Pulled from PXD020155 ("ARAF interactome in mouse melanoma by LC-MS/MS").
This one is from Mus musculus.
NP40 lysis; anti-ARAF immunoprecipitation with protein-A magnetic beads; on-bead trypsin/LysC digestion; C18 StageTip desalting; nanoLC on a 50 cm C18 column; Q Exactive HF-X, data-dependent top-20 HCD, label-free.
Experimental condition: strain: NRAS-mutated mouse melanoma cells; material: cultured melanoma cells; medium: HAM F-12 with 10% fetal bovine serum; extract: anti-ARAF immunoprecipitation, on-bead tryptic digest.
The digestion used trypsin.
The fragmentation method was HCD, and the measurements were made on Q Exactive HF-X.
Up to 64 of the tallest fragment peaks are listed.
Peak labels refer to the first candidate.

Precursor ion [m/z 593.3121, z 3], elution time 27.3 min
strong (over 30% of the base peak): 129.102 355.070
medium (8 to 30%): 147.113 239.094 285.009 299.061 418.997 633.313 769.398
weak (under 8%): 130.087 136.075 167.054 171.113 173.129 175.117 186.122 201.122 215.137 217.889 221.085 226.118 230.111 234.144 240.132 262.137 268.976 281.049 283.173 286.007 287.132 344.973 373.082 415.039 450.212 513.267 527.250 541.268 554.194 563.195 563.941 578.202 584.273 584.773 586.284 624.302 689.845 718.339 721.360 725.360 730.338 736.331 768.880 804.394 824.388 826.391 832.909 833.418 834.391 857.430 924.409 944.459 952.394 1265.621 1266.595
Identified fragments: 129.102 (y1-H2O), 130.087 (y1-NH3), 147.113 (y1), 171.113 (b2), 234.144 (y2), 240.132 (b3-H2O), 541.268 (y10++), 586.284 (y5), 624.302 (y12-H2O++), 633.313 (y12++), 689.845 (y13++), 832.909 (y17++), 833.418 (y17++ isotope), 1265.621 (y12)
ID: LGSAALPSHSSAISQHSK
Conf.: probable
Formula: C75H124N24O26
Monoisotopic mass: 1776.9119 Da
Precursor error: +1.5 ppm
Explained intensity: 25%
Bonds covered: 8 of 17
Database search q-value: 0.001
Specificity: one end was not made by the enzyme